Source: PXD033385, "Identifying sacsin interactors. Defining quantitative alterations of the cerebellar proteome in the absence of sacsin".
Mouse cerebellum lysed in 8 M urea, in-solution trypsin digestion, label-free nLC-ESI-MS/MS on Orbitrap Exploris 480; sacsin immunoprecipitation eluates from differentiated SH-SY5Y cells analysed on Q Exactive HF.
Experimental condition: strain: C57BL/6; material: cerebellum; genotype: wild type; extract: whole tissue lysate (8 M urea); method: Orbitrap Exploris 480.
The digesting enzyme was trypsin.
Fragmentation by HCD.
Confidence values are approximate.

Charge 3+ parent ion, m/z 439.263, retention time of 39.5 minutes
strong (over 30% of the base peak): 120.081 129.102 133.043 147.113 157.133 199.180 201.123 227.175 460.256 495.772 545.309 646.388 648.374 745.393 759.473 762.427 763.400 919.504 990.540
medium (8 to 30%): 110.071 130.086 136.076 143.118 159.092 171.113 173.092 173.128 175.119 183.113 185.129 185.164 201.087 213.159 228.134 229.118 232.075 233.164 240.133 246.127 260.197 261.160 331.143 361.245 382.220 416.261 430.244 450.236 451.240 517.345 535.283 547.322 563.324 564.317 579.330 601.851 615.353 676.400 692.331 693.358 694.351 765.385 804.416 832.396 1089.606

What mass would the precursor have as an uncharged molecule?
In daltons, 1314.767, from (m/z − 1.00728) × 3.

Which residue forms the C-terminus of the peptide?
K = lysine.

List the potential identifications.
IIVAC(+57.02)IETLRK
P(correct): 99%

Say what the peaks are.
129.102 = y1-H2O | 130.086 = y1-NH3 | 133.043 = Imm-C(cam) | 147.113 = y1 | 199.180 = a2 | 227.175 = b2 | 331.143 = VAC(+57.02) internal | 460.256 = y7++ | 495.772 = y8++ | 517.345 = y4 | 545.309 = y9++ | 601.851 = y10++ | 646.388 = y5 | 759.473 = y6 | 919.504 = y7 | 990.540 = y8 | 1089.606 = y9

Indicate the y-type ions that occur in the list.
y1, y4, y5, y6, y7, y8, y9 and y10.

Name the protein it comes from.
Cytoskeleton-associated protein 5 (CKAP5, Q14008, Homo sapiens), residues 140 to 150; it is shared, with other genes numbering 1.